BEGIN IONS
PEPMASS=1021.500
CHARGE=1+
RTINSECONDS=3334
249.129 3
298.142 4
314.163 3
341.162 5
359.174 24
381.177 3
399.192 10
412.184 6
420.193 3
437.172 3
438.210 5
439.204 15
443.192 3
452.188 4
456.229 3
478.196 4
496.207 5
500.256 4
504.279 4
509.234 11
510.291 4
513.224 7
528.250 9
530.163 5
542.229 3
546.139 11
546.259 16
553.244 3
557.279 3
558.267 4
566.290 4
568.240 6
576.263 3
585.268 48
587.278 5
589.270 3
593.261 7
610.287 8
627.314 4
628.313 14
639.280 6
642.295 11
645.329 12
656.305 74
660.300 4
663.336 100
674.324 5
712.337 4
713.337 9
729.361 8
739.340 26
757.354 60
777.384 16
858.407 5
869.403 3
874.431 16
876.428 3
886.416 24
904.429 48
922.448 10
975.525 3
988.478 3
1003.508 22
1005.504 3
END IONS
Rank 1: FPNPEATFV
Confidence: confident
Mods: none
Chemical formula: C49H68N10O14
Intensity explained: 78%
Bond coverage: 8 of 8
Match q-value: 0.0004
Species: Homo sapiens
Observed mass: 1020.493 Da
Order not shown by the fragments: none
Matched peaks:
663.336 y6
656.305 b6
757.354 b7
585.268 b5
904.429 b8
739.340 b7-H2O
359.174 b3
886.416 b8-H2O
1003.508 parent-H2O
546.259 internal-PEATF
777.384 y7
874.431 y8
439.204 b4-NH3
628.313 a6
645.329 y6-H2O
509.234 internal-PNPEA
399.192 internal-PEAT
610.287 internal-PNPEAT
729.361 a7
639.280 b6-NH3
412.184 internal-NPEA
568.240 b5-NH3
438.210 b4-H2O
566.290 y5
298.142 internal-PEA
876.428 a8
249.129 internal-TF
557.279 a5
456.229 b4

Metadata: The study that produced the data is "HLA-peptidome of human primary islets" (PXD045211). The sample originates from Homo sapiens. The sample: material: pancreatic islets; clinical group: non-diabetic donor; treatment: none (untreated); extract: HLA class I-bound peptides (W6/32 immunoprecipitation). No digest: the peptides were measured without adding a protease. Acquisition was done on timsTOF SCP.